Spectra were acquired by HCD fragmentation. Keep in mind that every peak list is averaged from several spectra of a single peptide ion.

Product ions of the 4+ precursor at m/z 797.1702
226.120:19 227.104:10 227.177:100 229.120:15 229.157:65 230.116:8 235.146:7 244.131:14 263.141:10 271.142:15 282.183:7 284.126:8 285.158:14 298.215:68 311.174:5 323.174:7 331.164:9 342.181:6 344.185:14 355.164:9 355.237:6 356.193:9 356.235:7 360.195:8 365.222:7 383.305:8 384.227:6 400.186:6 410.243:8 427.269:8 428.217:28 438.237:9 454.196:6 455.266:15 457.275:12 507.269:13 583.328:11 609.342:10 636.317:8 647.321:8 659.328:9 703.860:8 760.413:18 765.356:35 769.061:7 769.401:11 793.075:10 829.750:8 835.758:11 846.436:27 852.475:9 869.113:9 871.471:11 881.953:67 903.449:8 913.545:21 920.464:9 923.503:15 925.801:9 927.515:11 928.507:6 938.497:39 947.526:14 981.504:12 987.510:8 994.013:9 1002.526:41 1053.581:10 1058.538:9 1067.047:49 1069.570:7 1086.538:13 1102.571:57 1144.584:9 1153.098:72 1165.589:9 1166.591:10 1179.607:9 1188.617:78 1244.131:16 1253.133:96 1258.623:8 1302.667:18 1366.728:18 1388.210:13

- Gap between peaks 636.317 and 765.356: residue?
  The interval measures 129.039 and matches glutamate (E), residue mass 129.043.

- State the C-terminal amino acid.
  Arginine, written R.

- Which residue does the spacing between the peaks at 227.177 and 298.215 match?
  The separation is 71.038, consistent with alanine (A) at residue mass 71.037.

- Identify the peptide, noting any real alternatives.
  ILALGNVEATAEQIAVWLRKEDEEGFQR
Confidence: 0.99

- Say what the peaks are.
  * 227.177 = b2
* 1253.133 = y21++
* 1188.617 = y20++
* 1153.098 = y19++
* 298.215 = b3
* 881.953 = y14++
* 1102.571 = y18++
* 1067.047 = y17++
* 1002.526 = y16++
* 938.497 = y15++
* 765.356 = y6
* 846.436 = y13++
* 226.120 = int ATA-H2O
* 1302.667 = y22++
* 1244.131 = y21-H2O++
* 271.142 = int GNV
* 229.120 = int VE
* 285.158 = int LGN
* 244.131 = int ATA
* 507.269 = y4
* 1388.210 = y24++
* 769.401 = y19+++ iso1
* 835.758 = y21+++
* 1058.538 = y17-NH3++
* 356.193 = int ALGN
* 925.801 = y24+++
* 1144.584 = y19-NH3++
* 1179.607 = y20-H2O++
* 994.013 = y16-NH3++
* 703.860 = y11++
* 636.317 = y5
* 647.321 = y10++
* 769.061 = y19+++
* 355.237 = int LALG
* 400.186 = int GNVE
* 384.227 = int LGNV

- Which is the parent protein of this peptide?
  Uncharacterized protein YehS (yehS, P33355), residues 24 to 51.

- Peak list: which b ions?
  b2 and b3.

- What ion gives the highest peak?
  Ion b2 is the peak at m/z 227.177: the first 2 residues (IL), charge 1+.

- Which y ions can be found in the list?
  y4, y5, y6, y10, y11, y13, y14, y15, y16, y17, y18, y19, y20, y21, y22 and y24.